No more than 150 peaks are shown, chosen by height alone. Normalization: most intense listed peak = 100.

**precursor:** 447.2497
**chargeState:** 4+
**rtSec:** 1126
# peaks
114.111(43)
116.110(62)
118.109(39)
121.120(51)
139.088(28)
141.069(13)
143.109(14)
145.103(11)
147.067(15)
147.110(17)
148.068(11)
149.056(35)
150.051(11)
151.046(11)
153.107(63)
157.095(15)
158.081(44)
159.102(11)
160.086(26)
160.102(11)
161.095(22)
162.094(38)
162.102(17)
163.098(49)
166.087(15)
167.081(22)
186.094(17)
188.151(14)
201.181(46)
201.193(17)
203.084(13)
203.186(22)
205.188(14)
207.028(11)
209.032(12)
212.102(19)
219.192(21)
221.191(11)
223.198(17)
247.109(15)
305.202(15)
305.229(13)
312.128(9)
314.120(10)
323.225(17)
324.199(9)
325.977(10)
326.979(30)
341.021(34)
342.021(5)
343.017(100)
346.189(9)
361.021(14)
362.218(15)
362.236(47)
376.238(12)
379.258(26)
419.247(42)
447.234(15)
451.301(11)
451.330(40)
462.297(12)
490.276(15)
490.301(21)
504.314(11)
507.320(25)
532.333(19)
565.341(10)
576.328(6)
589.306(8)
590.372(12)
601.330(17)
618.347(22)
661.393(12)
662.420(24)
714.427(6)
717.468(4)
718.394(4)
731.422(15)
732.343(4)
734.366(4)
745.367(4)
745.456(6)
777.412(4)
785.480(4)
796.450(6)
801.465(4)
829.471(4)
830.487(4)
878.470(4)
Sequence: [+304.2054]-GQQLVM[+15.9949]M[+15.9949]PNK[+304.2054] (90%)
Formula: C62[13C]14H132N20[15N]2O22S2
Cleavages seen: 5 of 9
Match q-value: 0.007
Precursor neutral mass: 1784.970 Da
Residues whose order the peaks leave open: V5-M7, P8-K10
Peaks accounted for:
114.111 reporter ion
116.110 reporter ion
118.109 reporter ion
121.120 reporter ion
362.236 b1
462.297 a2
490.301 b2
601.330 b3-NH3
618.347 b3
662.420 y3
731.422 b4
745.456 y4-CH4SO

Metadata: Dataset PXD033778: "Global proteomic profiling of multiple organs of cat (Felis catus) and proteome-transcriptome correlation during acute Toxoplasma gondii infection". The origin of the sample is Felis catus. Conditions of this sample: time: 7 days post-infection. For digestion, trypsin was used. The instrument was TripleTOF 5600.